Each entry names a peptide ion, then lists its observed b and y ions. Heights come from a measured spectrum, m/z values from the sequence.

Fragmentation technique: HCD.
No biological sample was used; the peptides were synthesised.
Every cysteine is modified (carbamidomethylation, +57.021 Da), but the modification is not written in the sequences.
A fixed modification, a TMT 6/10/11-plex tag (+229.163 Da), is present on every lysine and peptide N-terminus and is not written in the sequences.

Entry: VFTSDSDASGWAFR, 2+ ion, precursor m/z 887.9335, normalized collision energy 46
175.1190; I=100 = y1+
322.1874; I=10 = y2+
329.2386; I=66 = b1+
393.2245; I=10 = y3+
476.3070; I=30 = b2+
577.3547; I=15 = b3+
579.3038; I=4 = y4+
636.3253; I=7 = y5+
664.3867; I=8 = b4+
723.3573; I=5 = y6+
779.4137; I=24 = b5+
794.3944; I=48 = y7+
866.4457; I=5 = b6+
981.4727; I=27 = b7+
996.4534; I=16 = y9+
1052.5098; I=6 = b8+
1196.5632; I=4 = b10+
1198.5123; I=3 = y11+

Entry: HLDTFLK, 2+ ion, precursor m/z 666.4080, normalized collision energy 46
367.2291; I=100 = b1+
376.2757; I=64 = y1+
480.3132; I=17 = b2+
489.3598; I=30 = y2+
595.3401; I=70 = b3+
636.4282; I=11 = y3+
696.3878; I=15 = b4+
737.4759; I=19 = y4+
843.4562; I=8 = b5+
852.5028; I=9 = y5+
956.5403; I=2 = b6+
965.5869; I=7 = y6+

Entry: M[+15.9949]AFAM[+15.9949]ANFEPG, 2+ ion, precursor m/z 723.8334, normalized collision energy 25
173.0921; I=100 = y2+
302.1347; I=3 = y3+
377.2056; I=2 = b1+
448.2427; I=2 = b2+
595.3112; I=5 = b3+
666.3483; I=10 = b4+
813.3837; I=15 = b5+
884.4208; I=4 = b6+
998.4637; I=7 = b7+
1145.5321; I=6 = b8+
1274.5747; I=31 = b9+

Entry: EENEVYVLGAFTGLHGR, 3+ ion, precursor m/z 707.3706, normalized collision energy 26
175.1190; I=4 = y1+
232.1404; I=7 = y2+
320.6799; I=2 = y6++
369.1993; I=8 = y3+
394.2141; I=7 = y7++
429.7327; I=6 = y8++
458.2434; I=13 = y9++
482.2834; I=4 = y4+
514.7855; I=21 = y10++
539.3049; I=20 = y5+
564.3196; I=7 = y11++
602.2983; I=3 = b3+
640.3525; I=33 = y6+
645.8513; I=6 = y12++
695.3855; I=5 = y13++
731.3409; I=25 = b4+
787.4210; I=30 = y7+
830.4093; I=64 = b5+
858.4581; I=22 = y8+
915.4796; I=100 = y9+
944.9858; I=5 = b15++
973.4965; I=3 = b16++
993.4727; I=60 = b6+
1028.5636; I=40 = y10+
1092.5410; I=38 = b7+
1127.6320; I=11 = y11+
1205.6251; I=5 = b8+
1262.6466; I=4 = b9+
1290.6953; I=5 = y12+
1333.6837; I=4 = b10+

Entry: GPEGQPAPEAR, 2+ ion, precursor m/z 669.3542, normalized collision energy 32
175.1190; I=31 = y1+
246.1561; I=100 = y2+
287.1917; I=25 = b1+
472.2514; I=12 = y4+
513.2870; I=34 = b3+
526.2620; I=6 = y10++
543.2885; I=2 = y5+
570.3085; I=10 = b4+
640.3413; I=34 = y6+
698.3671; I=60 = b5+
768.3999; I=3 = y7+
795.4199; I=4 = b6+
825.4213; I=40 = y8+
866.4570; I=55 = b7+
954.4639; I=2 = y9+
1051.5167; I=28 = y10+
1092.5522; I=78 = b9+
1163.5895; I=19 = b10+

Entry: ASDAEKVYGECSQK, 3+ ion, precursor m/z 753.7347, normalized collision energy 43
301.2073; I=36 = b1+
376.2757; I=60 = y1+
388.2393; I=18 = b2+
503.2663; I=100 = b3+
504.3343; I=13 = y2+
530.8056; I=42 = b6++
574.3034; I=25 = b4+
580.3398; I=18 = b7++
591.3663; I=22 = y3+
661.8715; I=6 = b8++
690.3822; I=31 = b9++
703.3460; I=36 = b5+
751.3970; I=21 = y4+
754.9035; I=6 = b10++
878.9688; I=7 = y11++
880.4396; I=7 = y5+
937.4611; I=24 = y6+
1060.6039; I=5 = b6+
1100.5244; I=19 = y7+
1199.5928; I=8 = y8+